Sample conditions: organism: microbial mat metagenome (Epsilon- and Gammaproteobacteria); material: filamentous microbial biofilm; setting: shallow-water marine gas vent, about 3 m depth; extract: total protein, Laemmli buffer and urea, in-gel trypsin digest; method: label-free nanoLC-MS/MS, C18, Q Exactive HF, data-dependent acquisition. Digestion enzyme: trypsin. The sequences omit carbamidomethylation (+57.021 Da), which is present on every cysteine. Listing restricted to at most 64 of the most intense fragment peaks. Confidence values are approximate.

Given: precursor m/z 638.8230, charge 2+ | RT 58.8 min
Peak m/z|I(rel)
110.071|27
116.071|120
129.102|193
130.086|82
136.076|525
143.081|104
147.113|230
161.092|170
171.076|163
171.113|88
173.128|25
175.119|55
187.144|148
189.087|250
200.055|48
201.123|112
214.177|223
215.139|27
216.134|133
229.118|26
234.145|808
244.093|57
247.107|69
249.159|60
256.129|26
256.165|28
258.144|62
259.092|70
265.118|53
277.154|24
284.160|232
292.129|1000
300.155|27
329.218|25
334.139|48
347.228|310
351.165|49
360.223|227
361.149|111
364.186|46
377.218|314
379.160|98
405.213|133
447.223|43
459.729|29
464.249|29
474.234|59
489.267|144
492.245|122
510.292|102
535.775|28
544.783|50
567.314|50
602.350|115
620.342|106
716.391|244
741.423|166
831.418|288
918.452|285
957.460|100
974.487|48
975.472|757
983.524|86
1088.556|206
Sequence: STLGSDNLEGGVK
Posterior probability: 99%
Mods: none | Chemical formula: C52H89N15O22 | Neutral mass: 1275.631 Da | Residues whose order the peaks leave open: S1-T2, G10-V12
Assignments: 147.113 (y1); 360.223 (y4); 489.267 (y5); 602.350 (y6); 716.391 (y7); 831.418 (y8); 918.452 (y9); 459.729 (y9^2); 975.472 (y10); 1088.556 (y11); 544.783 (y11^2); 189.087 (b2); 129.102 (y1-18); 130.086 (y1-17); 957.460 (y10-18); 535.775 (y11-18^2); 171.076 (b2-18); 284.160 (b3-18); 161.092 (a2); 244.093 (internal-EGG); 258.144 (internal-LGS); 300.155 (internal-LEG)